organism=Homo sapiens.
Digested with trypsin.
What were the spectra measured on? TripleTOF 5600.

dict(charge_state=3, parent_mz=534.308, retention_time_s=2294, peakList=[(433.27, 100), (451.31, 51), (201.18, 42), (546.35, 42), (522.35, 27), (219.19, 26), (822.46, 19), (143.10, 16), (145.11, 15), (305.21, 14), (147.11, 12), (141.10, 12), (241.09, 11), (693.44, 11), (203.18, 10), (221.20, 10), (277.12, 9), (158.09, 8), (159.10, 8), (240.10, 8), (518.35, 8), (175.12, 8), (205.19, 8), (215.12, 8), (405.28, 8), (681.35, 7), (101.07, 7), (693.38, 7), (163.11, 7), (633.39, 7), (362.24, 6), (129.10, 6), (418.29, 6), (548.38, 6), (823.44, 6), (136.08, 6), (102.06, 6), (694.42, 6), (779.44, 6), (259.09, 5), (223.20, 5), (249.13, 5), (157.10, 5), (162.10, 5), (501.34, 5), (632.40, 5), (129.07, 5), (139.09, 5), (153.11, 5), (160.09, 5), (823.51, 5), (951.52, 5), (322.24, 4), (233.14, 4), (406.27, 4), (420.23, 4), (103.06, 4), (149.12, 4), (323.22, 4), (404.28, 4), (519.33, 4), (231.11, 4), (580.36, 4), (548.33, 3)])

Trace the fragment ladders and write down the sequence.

The neutral mass of the precursor (m/z 534.308, 3+) is 1599.902 Da.

For the y series, read from the C-terminus and start from water plus a proton (19.018):
y1 451.31: +432.29 = K(+304.21)
y2 522.35: +71.04 = A
y4 779.44: +257.09 = a gap, perhaps E + Q
Gap between the last y ion and the whole peptide (MH+): 821.47 = unidentified residues

The b-ion series, read from the N-terminus, with a start of 1.007 (one proton):
b1 433.27: +432.26 = Q with the terminal +304.21
b2 546.35: +113.08 = L/I
b4 822.46: +276.11 = a gap, perhaps E + F
b5 951.52: +129.06 = E
The gap from the last b ion to the whole peptide (MH+, less water) is 631.38, which corresponds to unidentified residues

From b 951.52, y 522.35 and the neutral mass: 128.05 = Q

These singly charged ions give only part of the sequence: [iTRAQ8plex]-QL<gap 276.11>EQAK[iTRAQ8plex]. L stands for leucine or isoleucine, which have the same mass.

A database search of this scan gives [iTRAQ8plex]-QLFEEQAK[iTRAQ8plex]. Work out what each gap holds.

276.11 Da is FE, whose residues add up to 276.111.
Peptide mass: 1599.908 Da (calculated).

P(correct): 99%
Annotation: 451.31: y1; 522.35: y2; 779.44: y4; 433.27: b1; 546.35: b2; 822.46: b4; 951.52: b5; 632.40: y3-18; 633.39: y3-17; 405.28: a1; 518.35: a2; 305.21: whole tag